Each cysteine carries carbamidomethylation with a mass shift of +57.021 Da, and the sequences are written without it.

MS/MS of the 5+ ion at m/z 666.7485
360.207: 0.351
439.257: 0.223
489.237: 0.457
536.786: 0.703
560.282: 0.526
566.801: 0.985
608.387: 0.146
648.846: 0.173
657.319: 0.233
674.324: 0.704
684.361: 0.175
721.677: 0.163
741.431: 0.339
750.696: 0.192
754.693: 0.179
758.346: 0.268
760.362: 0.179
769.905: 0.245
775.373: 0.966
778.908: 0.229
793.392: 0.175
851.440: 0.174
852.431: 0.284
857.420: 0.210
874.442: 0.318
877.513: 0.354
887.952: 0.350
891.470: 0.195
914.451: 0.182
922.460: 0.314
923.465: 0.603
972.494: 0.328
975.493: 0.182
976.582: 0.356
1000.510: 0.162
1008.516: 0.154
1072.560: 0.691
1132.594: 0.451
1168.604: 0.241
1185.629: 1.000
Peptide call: EKVVGIDLGTTNSAVAAM[Oxidation]EGGKPTIVTNAEGQR (probable, 90%)
Modifications: oxidation on M18
Monoisotopic mass: 3328.6933 Da
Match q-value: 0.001
Precursor neutral mass: 3328.706 Da
Cleavage: one end was not made by the enzyme
Annotation:
1185.629 → y11
775.373 → y7
674.324 → y6
923.465 → y18^2+
560.282 → y5
887.952 → y17^2+
874.442 → y8
852.431 → y16^2+
758.346 → y7-17
769.905 → b16-17^2+
1168.604 → y11-17
778.908 → y15^2+
439.257 → b4-17
857.420 → y8-17
891.470 → y18-64^2+
914.451 → y18-18^2+
684.361 → b14-18^2+
648.846 → b13-18^2+
1008.516 → y20^2+

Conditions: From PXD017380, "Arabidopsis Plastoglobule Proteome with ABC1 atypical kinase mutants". The sample comes from Arabidopsis thaliana. Sample conditions: strain: Col-0; time: 2.5 weeks growth; medium: soil, 16 hour photoperiod. Cleaved with trypsin. Instrument for these spectra: Q Exactive.